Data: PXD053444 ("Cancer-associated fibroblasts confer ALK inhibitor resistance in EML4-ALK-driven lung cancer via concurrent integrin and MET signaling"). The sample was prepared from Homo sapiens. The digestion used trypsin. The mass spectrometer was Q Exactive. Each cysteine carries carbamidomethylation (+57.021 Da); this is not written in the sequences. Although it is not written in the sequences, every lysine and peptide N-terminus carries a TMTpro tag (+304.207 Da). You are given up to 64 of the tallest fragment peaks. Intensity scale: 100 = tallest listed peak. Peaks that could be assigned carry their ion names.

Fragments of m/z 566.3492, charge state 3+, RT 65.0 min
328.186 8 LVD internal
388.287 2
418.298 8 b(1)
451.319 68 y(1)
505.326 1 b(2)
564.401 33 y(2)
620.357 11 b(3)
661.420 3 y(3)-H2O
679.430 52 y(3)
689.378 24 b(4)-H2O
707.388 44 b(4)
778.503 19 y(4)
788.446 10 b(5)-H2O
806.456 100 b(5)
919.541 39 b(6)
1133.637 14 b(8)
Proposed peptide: ISDSVLVDIK, secure, 99%
Formula: C64[13C]14H135N13[15N]4O23 | Calculated monoisotopic mass: 1696.0268 Da | Mass error: -0.6 ppm | Cleavages seen: 9 of 9 | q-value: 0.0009 | Precursor neutral mass: 1696.026 Da | Residues whose order the peaks leave open: none